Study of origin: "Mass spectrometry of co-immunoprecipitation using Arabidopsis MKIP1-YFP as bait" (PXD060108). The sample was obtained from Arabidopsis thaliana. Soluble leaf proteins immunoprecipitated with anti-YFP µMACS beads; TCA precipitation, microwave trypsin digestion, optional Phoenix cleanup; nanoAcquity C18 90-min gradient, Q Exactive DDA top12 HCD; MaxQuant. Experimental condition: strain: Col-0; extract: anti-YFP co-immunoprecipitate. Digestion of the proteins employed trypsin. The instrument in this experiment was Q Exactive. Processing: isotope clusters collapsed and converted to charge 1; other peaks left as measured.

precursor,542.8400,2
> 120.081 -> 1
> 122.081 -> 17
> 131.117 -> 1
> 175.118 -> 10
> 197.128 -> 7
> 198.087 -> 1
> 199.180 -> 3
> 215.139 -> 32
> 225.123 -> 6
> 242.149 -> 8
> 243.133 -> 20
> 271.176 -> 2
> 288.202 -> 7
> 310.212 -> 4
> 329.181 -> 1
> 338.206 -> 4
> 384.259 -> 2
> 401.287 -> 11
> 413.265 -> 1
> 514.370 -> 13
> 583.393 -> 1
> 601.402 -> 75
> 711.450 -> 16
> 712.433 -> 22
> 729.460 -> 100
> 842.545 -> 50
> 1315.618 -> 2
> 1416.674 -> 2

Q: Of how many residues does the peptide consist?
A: Residue count: 9.

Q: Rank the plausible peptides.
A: ELIQSLLIR
Reliability: 0.99

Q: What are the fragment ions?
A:
729.460 y6
601.402 y5
842.545 y7
215.139 a2
712.433 y6-NH3
243.133 b2
711.450 y6-H2O
514.370 y4
401.287 y3
175.118 y1
242.149 internal IQ
288.202 y2
225.123 b2-H2O
338.206 b3-H2O
271.176 y2-NH3
384.259 y3-NH3
583.393 y5-H2O
329.181 internal IQS
413.265 y7-NH3++

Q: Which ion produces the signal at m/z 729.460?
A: The signal at m/z 729.460 is annotated y6: the last 6 residues (QSLLIR), charge 1+.

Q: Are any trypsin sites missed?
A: None present.

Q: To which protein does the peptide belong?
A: Serine/threonine-protein kinase TOR (TOR, Q9FR53), residues 1860 to 1868; number of other genes with the same peptide: 2.